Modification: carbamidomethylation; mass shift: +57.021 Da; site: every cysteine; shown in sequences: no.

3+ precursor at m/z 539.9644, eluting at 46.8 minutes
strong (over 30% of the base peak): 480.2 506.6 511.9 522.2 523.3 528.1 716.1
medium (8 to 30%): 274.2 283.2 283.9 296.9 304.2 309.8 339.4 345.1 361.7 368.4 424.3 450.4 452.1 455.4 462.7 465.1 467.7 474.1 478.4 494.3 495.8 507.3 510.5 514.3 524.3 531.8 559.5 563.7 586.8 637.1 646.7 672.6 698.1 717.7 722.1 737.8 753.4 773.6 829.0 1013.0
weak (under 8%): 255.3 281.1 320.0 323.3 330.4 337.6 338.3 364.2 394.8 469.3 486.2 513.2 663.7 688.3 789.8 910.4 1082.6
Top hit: VSALEDTITTIEAVR
Conf.: 0.90
Molecular formula: C69H120N18O26 | Calculated monoisotopic mass: 1616.8621 Da | Precursor mass error: +5.7 ppm | Explained intensity: 9% | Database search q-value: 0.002 | Source protein: BREX system P-loop protein BrxC (C8U37_11465, A0A2T5IHR1) | Protein positions: 1055-1069 | Measured neutral mass: 1616.871 Da
Peaks accounted for:
ion	m/z
y2	274.2
y3	345.1
y8 2+	452.1
y4	474.1
y6	688.3
y13 2+ or b7	716.1

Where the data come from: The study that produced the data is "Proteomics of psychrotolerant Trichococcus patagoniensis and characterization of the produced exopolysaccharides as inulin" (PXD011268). Species sampled: Trichococcus patagoniensis. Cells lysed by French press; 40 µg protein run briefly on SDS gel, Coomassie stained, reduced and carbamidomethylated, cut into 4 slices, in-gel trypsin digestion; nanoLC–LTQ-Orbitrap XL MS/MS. Sample conditions: strain: DSM 18806T; material: cells; treatment: growth at 0 °C; extract: French press lysate, in-gel tryptic digest; fraction: gel slice a. The enzyme used for digestion was trypsin. The method of fragmentation was CID. Fragment m/z values are accurate only to about 0.5.